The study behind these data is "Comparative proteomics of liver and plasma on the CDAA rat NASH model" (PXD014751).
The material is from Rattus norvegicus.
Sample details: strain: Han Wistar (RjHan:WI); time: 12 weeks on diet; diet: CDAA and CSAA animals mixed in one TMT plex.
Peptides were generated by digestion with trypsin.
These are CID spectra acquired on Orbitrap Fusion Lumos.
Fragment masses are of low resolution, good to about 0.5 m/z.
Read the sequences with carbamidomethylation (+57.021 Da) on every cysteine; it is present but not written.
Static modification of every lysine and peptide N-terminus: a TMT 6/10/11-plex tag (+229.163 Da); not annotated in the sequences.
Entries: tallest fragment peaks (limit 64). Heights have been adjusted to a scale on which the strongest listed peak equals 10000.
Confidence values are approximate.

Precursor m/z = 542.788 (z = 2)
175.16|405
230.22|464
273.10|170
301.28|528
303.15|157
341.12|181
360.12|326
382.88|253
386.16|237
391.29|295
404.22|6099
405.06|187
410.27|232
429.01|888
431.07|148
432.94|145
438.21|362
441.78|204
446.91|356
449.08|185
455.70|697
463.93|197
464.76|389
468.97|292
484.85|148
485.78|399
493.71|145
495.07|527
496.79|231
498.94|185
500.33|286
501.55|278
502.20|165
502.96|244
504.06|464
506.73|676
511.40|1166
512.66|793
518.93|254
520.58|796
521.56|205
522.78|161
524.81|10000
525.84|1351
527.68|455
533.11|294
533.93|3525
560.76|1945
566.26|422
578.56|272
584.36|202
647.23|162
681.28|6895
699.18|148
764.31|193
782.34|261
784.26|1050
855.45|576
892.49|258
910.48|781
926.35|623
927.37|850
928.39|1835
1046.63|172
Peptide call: AHQDTQR [98%]
Formula: C41[13C]4H74N15[15N]O15 | Explained intensity: 41% | Bond coverage: 6 of 6 | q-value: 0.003 | Protein: Catenin beta-1 (Ctnnb1, Q9WU82) | Observed mass: 1083.561 Da | Order taken from the database: none
Peak identities:
y(1) 175.16
b(1) 301.28
y(2) 303.15
y(3)-H2O 386.16
y(3) 404.22
y(3) isotope 405.06
a(2) 410.27
b(2) 438.21
p-H2O++ 533.93
b(3) 566.26
b(4) 681.28
b(5) 782.34
y(6) 784.26
b(6)-H2O 892.49
b(6) 910.48